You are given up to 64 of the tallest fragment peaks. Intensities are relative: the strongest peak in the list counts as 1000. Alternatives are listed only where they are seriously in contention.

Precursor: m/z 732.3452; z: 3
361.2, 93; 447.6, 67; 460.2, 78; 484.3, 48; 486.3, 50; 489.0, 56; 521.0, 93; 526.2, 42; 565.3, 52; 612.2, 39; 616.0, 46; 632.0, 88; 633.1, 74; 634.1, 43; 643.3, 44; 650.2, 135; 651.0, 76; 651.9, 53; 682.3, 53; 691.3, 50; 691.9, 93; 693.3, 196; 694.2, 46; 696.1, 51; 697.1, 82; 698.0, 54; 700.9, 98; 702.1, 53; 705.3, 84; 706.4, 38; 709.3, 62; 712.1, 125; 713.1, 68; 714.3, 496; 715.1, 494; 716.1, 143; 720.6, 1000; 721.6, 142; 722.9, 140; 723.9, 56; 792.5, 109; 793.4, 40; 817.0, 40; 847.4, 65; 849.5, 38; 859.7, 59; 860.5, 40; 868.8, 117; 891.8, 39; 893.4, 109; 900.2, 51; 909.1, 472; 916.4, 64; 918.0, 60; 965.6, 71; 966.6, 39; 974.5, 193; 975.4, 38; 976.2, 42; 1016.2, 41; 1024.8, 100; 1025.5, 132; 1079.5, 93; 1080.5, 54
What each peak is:
361.2,y3
460.2,y4
792.5,y7
893.4,y8
612.2,y12²⁺
691.3,y14²⁺
484.3,b5
868.8,b18²⁺
918.0,b19²⁺
974.5,b20²⁺
693.3,b15-H2O²⁺
909.1,b19-H2O²⁺
1024.8,b21²⁺ or y21-H2O²⁺
793.4,y7 M+1
Match: QVANATNDSAGDGTTC[+57.0215]ATVLTK (probable, 90%)
Monoisotopic mass: 2194.0172 Da | Mass error: -1.6 ppm | Intensity explained: 25% | Backbone bonds with an ion: 8 of 21 | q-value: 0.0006 | Precursor neutral mass: 2194.014 Da | Order not fixed by the main ion series: Q1-A5, T6-D8, S9-A10, G11-T14, C16-T18, T21-K22

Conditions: The peptides result from digestion with trypsin. Note that fragmentation was by CID. Low-resolution MS/MS; allow 0.5 m/z on fragment masses.